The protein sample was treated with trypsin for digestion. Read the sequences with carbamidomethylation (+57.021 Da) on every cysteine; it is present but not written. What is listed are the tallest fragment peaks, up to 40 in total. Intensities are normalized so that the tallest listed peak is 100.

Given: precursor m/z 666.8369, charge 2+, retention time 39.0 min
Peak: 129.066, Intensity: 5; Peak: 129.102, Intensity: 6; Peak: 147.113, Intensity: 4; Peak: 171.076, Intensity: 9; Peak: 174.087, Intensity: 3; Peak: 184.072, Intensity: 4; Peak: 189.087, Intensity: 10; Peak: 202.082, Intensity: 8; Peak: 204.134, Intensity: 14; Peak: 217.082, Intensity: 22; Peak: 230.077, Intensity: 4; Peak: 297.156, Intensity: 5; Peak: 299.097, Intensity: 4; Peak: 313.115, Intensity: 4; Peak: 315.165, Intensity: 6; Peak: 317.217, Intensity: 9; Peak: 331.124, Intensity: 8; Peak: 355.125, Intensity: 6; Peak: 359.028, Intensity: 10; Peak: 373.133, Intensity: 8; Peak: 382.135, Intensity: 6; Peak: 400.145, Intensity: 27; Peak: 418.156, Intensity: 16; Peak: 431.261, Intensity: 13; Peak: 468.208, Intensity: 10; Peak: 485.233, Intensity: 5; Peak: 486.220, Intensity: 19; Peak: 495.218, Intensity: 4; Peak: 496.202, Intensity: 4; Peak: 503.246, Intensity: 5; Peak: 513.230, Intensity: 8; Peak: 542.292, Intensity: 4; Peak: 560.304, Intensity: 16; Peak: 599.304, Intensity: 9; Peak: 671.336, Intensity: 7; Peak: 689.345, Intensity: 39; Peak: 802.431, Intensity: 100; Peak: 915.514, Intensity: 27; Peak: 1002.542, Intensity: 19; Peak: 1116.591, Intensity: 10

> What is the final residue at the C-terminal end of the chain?
K, that is, lysine.

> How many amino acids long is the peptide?
12 residues long.

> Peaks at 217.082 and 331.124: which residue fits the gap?
Difference 114.042, in line with asparagine (N) (residue mass 114.043).

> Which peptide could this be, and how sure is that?
TDNSIIEENLGK (0.99)

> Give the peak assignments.
129.102	y1-H2O
147.113	y1
174.087	internal NS-CO
184.072	internal NS-H2O
189.087	a2
202.082	internal NS
204.134	y2
217.082	b2
230.077	internal DN
297.156	internal NSI-H2O
313.115	b3-H2O
315.165	internal NSI
317.217	y3
331.124	b3
355.125	internal EEN-H2O
373.133	internal EEN
400.145	b4-H2O
418.156	b4
431.261	y4
486.220	internal IEEN
513.230	b5-H2O
542.292	y5-H2O
560.304	y5
671.336	y6-H2O
689.345	y6
802.431	y7
915.514	y8
1002.542	y9
1116.591	y10

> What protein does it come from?
60S ribosomal protein L7 (SMACR_02108, A0A8S8ZG88), residues 169 to 180.

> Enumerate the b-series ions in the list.
b2, b3 and b4.

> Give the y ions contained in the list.
y1, y2, y3, y4, y5, y6, y7, y8, y9 and y10.